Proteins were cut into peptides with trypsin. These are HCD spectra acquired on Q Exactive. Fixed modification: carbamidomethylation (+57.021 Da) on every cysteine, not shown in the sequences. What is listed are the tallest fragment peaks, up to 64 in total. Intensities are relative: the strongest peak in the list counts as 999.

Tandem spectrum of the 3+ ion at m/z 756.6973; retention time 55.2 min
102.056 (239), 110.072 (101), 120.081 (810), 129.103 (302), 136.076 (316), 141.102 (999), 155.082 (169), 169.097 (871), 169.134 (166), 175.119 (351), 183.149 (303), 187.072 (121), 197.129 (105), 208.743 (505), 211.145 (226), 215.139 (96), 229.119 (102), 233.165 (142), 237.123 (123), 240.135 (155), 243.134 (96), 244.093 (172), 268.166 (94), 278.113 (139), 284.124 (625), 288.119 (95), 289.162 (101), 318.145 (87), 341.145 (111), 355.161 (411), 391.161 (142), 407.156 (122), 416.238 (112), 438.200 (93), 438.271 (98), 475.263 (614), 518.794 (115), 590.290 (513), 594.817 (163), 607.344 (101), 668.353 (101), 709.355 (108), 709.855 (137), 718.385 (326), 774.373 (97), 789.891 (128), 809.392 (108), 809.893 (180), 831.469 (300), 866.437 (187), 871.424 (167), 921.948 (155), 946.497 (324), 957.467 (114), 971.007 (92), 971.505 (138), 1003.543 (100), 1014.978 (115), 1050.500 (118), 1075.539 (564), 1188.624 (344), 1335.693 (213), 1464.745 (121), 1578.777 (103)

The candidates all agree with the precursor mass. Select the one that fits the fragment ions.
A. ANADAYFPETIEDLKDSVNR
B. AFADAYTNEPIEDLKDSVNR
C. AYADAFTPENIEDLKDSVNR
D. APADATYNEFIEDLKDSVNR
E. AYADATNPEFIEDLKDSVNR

D; APADATYNEFIEDLKDSVNR. Looking at matched b and y ions, we get 12 for A, 11 for B, 11 for C, 24 for D and 14 for E.

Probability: 0.99
Explained peaks: 102.056: E immonium, 120.081: F immonium, 136.076: Y immonium, 141.102: a2, 169.097: b2, 175.119: y1, 187.072: AD internal, 215.139: IE-CO internal, 229.119: DL internal, 240.135: b3, 243.134: IE internal, 244.093: NE internal, 278.113: YN internal, 284.124: PAD internal, 288.119: DAT internal, 289.162: y2, 355.161: b4, 391.161: NEF internal, 407.156: YNE internal, 416.238: y7²⁺, 475.263: y4, 590.290: y5, 594.817: y10²⁺, 668.353: y11²⁺, 718.385: y6, 789.891: y13²⁺, 831.469: y7, 871.424: y14²⁺, 921.948: y15²⁺, 946.497: y8, 957.467: y16²⁺, 1014.978: y17²⁺, 1050.500: y18²⁺, 1075.539: y9, 1188.624: y10, 1335.693: y11, 1464.745: y12, 1578.777: y13